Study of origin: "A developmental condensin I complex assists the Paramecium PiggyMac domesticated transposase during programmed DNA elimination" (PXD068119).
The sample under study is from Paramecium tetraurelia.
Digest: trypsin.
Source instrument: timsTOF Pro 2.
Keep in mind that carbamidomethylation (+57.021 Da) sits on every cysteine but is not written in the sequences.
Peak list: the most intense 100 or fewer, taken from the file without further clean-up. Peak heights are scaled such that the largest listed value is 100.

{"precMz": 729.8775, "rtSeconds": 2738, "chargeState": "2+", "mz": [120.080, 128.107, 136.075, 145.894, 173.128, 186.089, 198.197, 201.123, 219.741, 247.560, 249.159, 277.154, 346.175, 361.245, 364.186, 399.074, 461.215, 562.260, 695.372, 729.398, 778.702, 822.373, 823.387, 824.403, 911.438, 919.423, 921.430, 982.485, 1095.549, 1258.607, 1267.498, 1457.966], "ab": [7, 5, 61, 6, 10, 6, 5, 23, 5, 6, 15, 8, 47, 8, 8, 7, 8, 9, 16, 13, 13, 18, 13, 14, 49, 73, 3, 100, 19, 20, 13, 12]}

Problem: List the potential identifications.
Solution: VTYIASEGNYTLK
Confidence in the match: almost certain, 99%
Alternatives: nothing close

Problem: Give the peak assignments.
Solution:
mz,ion
361.245,y3
695.372,y6
824.403,y7
911.438,y8
982.485,y9
1095.549,y10
1258.607,y11
201.123,b2
364.186,b3
346.175,b3-H2O
173.128,a2
249.159,int. YI-CO
277.154,int. YI
136.075,imm(Y)